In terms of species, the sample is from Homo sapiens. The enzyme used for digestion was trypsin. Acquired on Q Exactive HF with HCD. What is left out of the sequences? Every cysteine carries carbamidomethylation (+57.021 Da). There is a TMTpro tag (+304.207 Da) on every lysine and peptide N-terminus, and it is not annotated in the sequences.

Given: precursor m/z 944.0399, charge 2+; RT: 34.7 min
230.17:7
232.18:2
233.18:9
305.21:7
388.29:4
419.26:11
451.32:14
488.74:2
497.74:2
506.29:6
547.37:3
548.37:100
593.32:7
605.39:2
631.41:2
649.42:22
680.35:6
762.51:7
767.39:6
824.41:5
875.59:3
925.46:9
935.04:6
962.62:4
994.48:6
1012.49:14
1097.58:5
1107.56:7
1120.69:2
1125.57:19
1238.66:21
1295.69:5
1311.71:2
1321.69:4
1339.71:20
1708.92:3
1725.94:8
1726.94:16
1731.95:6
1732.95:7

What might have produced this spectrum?
NSSSSGTSLLTPK (very strong)

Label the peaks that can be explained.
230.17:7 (n/a)
232.18:2 (n/a)
233.18:9 (n/a)
305.21:7 (tag ion)
388.29:4 (n/a)
419.26:11 (b_1)
451.32:14 (y_1)
488.74:2 (n/a)
497.74:2 (n/a)
506.29:6 (b_2)
547.37:3 (n/a)
548.37:100 (y_2)
593.32:7 (b_3)
605.39:2 (n/a)
631.41:2 (y_3-18)
649.42:22 (y_3)
680.35:6 (b_4)
762.51:7 (y_4)
767.39:6 (b_5)
824.41:5 (b_6)
875.59:3 (y_5)
925.46:9 (b_7)
935.04:6 (parent-18^2)
962.62:4 (y_6)
994.48:6 (b_8-18)
1012.49:14 (b_8)
1097.58:5 (a_9)
1107.56:7 (b_9-18)
1120.69:2 (y_8)
1125.57:19 (b_9)
1238.66:21 (b_10)
1295.69:5 (n/a)
1311.71:2 (a_11)
1321.69:4 (b_11-18)
1339.71:20 (b_11)
1708.92:3 (n/a)
1725.94:8 (n/a)
1726.94:16 (n/a)
1731.95:6 (n/a)
1732.95:7 (n/a)

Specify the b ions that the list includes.
b1, b2, b3, b4, b5, b6, b7, b8, b9, b10 and b11.

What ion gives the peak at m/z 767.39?
m/z 767.39 is identified as b_5, representing the first 5 residues (NSSSS), charge 1+.